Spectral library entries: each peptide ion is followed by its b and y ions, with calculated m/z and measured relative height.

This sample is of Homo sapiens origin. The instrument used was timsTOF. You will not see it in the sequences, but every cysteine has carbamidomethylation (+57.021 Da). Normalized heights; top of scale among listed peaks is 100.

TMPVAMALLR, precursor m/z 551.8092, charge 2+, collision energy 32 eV
429.217	66.65 [b4]
603.365	22.22 [y5]
674.402	70.36 [y6]
773.470	100.00 [y7]
870.523	61.72 [y8]

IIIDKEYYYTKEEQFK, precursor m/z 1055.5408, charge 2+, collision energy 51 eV
294.181	61.91 [y2]
422.240	66.65 [y3]
583.381	23.80 [b5]
680.325	55.96 [y5]
712.424	70.21 [b6]
808.420	100.00 [y6]
875.487	85.69 [b7]
1038.551	28.56 [b8]
1072.531	72.61 [y8]
1235.594	41.67 [y9]
1398.658	78.56 [y10]

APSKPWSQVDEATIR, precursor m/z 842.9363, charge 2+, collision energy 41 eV
288.203	70.36 [y2]
384.224	85.21 [b4]
460.288	64.79 [y4]
589.330	47.22 [y5]
754.388	38.89 [b7]
803.426	100.00 [y7]
1018.516	35.18 [y9]
1301.648	18.52 [y11]

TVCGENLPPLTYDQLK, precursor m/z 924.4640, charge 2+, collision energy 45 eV
361.154	20.14 [b3]
503.282	52.54 [y4]
547.218	33.11 [b5]
661.261	49.63 [b6]
666.346	36.69 [y5]
767.393	42.46 [y6]
774.345	93.51 [b7]
977.530	51.81 [y8]
1074.583	100.00 [y9]
1081.535	23.02 [b10]
1182.582	55.42 [b11]
1187.667	54.69 [y10]
1301.710	16.55 [y11]

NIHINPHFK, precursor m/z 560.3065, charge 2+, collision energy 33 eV
294.181	35.18 [y2]
365.193	29.64 [b3]
431.240	33.20 [y3]
478.277	20.15 [b4]
528.293	45.85 [y4]
592.320	30.83 [b5]
642.336	100.00 [y5]
689.373	43.09 [b6]
755.420	68.80 [y6]
826.432	37.55 [b7]
892.479	65.23 [y7]
973.500	10.67 [b8]

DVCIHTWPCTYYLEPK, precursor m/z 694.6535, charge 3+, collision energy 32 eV
486.292	28.10 [y4]
585.779	50.39 [y9²⁺]
625.276	37.18 [b5]
649.356	15.70 [y5]
717.302	100.00 [b11²⁺]
726.324	97.51 [b6]
812.419	81.84 [y6]
854.414	24.79 [y13²⁺]
912.403	76.03 [b7]
913.467	16.53 [y7]
934.429	55.37 [y14²⁺]
1073.497	35.55 [y8]
1170.550	51.22 [y9]
1356.629	9.09 [y10]

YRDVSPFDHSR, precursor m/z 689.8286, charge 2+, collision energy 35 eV
399.210	100.00 [y3]
435.199	49.41 [b3]
758.358	44.70 [y6]
845.390	41.19 [y7]
944.458	77.64 [y8]
980.447	74.12 [b8]

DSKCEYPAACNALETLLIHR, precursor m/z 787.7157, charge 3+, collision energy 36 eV
312.178	41.31 [y2]
331.161	62.89 [b3]
376.742	49.71 [y6²⁺]
392.153	53.27 [b6²⁺]
425.262	55.71 [y3]
441.264	60.50 [y7²⁺]
476.197	54.49 [b8²⁺]
491.192	32.32 [b4]
511.716	72.46 [b9²⁺]
538.346	30.54 [y4]
620.234	40.11 [b5]
648.753	40.72 [b11²⁺]
651.430	31.74 [y5]
670.361	61.08 [y11²⁺]
684.271	36.52 [b12²⁺]
705.880	51.51 [y12²⁺]
740.813	56.88 [b13²⁺]
741.398	28.15 [y13²⁺]
752.478	100.00 [y6]
783.298	55.71 [b6]
789.925	86.23 [y14²⁺]
805.335	43.12 [b14²⁺]
855.859	49.71 [b15²⁺]
871.456	34.74 [y15²⁺]
880.351	26.95 [b7]
881.520	68.85 [y7]
951.388	35.33 [b8]
994.604	41.31 [y8]
1015.993	53.91 [y17²⁺]
1022.425	34.13 [b9]
1065.641	23.95 [y9]
1094.014	42.50 [b19²⁺]
1179.684	23.95 [y10]
1182.455	14.97 [b10]
1367.536	13.17 [b12]
1481.789	22.75 [y13]

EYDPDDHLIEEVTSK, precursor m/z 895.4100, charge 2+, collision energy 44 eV
335.193	90.14 [y3]
563.304	100.00 [y5]
692.346	39.50 [y6]
805.430	62.94 [y7]
918.514	34.57 [y8]
1055.573	16.05 [y9]
1098.474	35.79 [b9]
1356.559	60.50 [b11]

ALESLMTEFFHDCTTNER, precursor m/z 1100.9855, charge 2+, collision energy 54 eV
401.203	91.94 [b4]
514.287	20.20 [b5]
519.252	62.65 [y4]
620.300	70.70 [y5]
746.375	60.60 [b7]
780.331	95.95 [y6]
875.418	48.49 [b8]
895.357	100.00 [y7]
1032.416	47.49 [y8]
1179.485	60.60 [y9]
1326.553	38.38 [y10]
1455.596	80.81 [y11]
1556.643	48.49 [y12]

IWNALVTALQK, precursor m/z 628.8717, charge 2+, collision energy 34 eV
300.171	46.63 [b2]
388.255	52.05 [y3]
414.214	66.89 [b3]
459.293	29.05 [y4]
485.251	49.32 [b4]
560.340	87.84 [y5]
598.335	37.16 [b5]
659.409	60.16 [y6]
772.493	48.66 [y7]
843.530	100.00 [y8]
869.488	29.05 [b8]
957.573	60.79 [y9]
1143.652	13.51 [y10]

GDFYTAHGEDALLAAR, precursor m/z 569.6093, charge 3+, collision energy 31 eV
317.193	16.93 [y3]
320.124	16.93 [b3]
430.277	91.21 [y4]
483.187	22.11 [b4]
526.778	100.00 [y10²⁺]
543.361	23.11 [y5]
562.296	60.74 [y11²⁺]
582.733	16.74 [b11²⁺]
584.235	8.76 [b5]
612.820	76.07 [y12²⁺]
614.398	17.13 [y6]
639.275	14.34 [b12²⁺]
655.272	15.73 [b6]
694.352	97.61 [y13²⁺]
729.425	35.45 [y7]
767.886	19.13 [y14²⁺]
792.331	12.55 [b7]
825.400	14.34 [y15²⁺]
858.468	10.36 [y8]
915.489	57.76 [y9]
1052.548	10.75 [y10]
1093.422	12.95 [b10]
1123.585	5.98 [y11]
1164.459	10.75 [b11]
1224.633	8.56 [y12]

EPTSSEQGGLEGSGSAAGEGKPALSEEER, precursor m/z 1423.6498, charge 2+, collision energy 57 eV
433.204	93.31 [y3]
562.247	100.00 [y4]
762.363	86.67 [y6]
930.453	91.65 [y8]
1115.485	63.33 [b11]
1115.569	76.66 [y10]